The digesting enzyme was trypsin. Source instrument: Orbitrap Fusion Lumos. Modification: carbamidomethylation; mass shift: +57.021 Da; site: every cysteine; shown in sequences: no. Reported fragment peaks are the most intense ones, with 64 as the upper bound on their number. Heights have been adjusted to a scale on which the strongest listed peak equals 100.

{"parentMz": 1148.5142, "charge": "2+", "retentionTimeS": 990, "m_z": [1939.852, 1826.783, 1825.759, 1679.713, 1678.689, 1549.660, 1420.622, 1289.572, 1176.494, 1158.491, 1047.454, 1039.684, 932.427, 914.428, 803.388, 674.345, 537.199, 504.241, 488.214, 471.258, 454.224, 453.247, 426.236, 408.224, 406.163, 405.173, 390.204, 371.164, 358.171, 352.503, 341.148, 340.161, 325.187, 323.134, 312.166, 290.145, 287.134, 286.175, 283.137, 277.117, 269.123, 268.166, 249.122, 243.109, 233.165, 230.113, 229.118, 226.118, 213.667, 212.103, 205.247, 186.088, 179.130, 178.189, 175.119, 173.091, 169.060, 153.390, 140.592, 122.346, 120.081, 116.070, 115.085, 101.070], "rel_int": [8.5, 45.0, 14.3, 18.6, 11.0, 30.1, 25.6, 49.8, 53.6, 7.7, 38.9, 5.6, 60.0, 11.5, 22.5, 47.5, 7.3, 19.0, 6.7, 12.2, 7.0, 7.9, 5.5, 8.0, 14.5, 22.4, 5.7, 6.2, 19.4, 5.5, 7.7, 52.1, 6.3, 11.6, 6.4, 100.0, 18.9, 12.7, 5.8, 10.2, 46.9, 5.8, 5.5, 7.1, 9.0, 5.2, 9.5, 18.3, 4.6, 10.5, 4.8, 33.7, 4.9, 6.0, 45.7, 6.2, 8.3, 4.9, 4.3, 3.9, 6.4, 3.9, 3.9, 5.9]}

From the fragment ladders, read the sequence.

The neutral mass is 2295.014 Da for the 2+ precursor at m/z 1148.5142.

In the y series, reading runs from the C-terminus and begins at water plus a proton (19.018):
y1 175.119: +156.101 = R
y2 290.145: +115.026 = D
y3 405.173: +115.028 = D
y4 504.241: +99.068 = V
y6 674.345: +170.104 = maybe A + V, or G + L/I; order not shown
y7 803.388: +129.043 = E
y8 932.427: +129.039 = E
y9 1047.454: +115.027 = D
y10 1176.494: +129.040 = E
y11 1289.572: +113.078 = L/I
y12 1420.622: +131.050 = M
y13 1549.660: +129.038 = E
y14 1678.689: +129.029 = E
y15 1825.759: +147.070 = F
Final y -> MH+: 470.26 = a gap (residues unknown)

b series read N-terminus first; origin at a proton (1.007):
b2 186.088: +185.081 = maybe A + N, or G + Q; order not shown
b3 287.134: +101.046 = T
b4 358.171: +71.037 = A
b5 471.258: +113.087 = L/I
b? 1679.713: +1208.455 = a gap (residues unknown)

Across the two ladders, b 1679.713 to the complement of y 674.345: 57.03 = G
Across the two ladders, b 1679.713 to the complement of y 504.241: 113.07 = L/I

The steps fix <185.081>TALFEEMLEDEEGLVDDR, where a mass stands for residues that they leave open. L = Leu or Ile.

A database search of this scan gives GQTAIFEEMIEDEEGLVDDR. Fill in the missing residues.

GQ weighs 185.080, for the gap of 185.081.
Calculated mass 2295.021 Da; observed 2295.014 Da.

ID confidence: 99%
Marked peaks: Q immonium = 101.070; F immonium = 120.081; b_2-NH3 = 169.060; int. TA = 173.091; y_1 = 175.119; b_2 = 186.088; int. QT-H2O = 212.103; int. QT = 230.113; int. FE-CO = 249.122; int. TAI-H2O = 268.166; b_3-H2O = 269.123; int. FE = 277.117; int. TAI = 286.175; b_3 = 287.134; y_2 = 290.145; b_4-H2O = 340.161; b_4-NH3 = 341.148; b_4 = 358.171; int. IFE = 390.204; y_3 = 405.173; int. FEE = 406.163; b_5-H2O = 453.247; b_5-NH3 = 454.224; b_5 = 471.258; y_4 = 504.241; int. FEEM = 537.199; y_6 = 674.345; y_7 = 803.388; y_8-H2O = 914.428; y_8 = 932.427; y_9 = 1047.454; y_10-H2O = 1158.491; y_10 = 1176.494; y_11 = 1289.572; y_12 = 1420.622; y_13 = 1549.660; y_14 = 1678.689; b_15 = 1679.713; y_15 = 1825.759